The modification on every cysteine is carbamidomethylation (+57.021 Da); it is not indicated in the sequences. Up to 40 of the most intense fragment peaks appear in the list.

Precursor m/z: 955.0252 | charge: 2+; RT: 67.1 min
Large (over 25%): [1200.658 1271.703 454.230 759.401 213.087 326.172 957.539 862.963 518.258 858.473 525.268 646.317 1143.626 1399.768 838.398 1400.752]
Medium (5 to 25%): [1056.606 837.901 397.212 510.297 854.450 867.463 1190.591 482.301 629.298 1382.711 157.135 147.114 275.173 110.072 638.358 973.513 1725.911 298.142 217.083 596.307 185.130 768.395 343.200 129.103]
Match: ALPDLQAGSVVVLQGGEQK, firm, 99%
Theoretical neutral mass: 1908.0316 Da | Matched intensity: 84% | Bonds covered: 14 of 18 | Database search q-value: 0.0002 | Taxon: Danio rerio | Precursor neutral mass: 1908.036 Da
Fragment assignments: 129.103 y1-H2O, 147.114 y1, 157.135 a2, 185.130 b2, 213.087 int PD, 275.173 y2, 326.172 int LPD, 343.200 int GSVV, 397.212 b4, 454.230 int PDLQ, 482.301 a5, 510.297 b5, 518.258 y5, 525.268 int PDLQA, 629.298 y6-NH3, 638.358 b6, 646.317 y6, 759.401 y7, 854.450 y17-NH3++, 858.473 y8, 862.963 y17++, 957.539 y9, 1056.606 y10, 1143.626 y11, 1200.658 y12, 1271.703 y13, 1382.711 y14-NH3, 1399.768 y14

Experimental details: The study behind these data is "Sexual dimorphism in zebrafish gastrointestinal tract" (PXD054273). The sample was prepared from Danio rerio. Sample conditions: material: gastrointestinal tract. Peptides were generated by digestion with trypsin. The mass spectrometer used was Q Exactive HF, with HCD as the fragmentation method.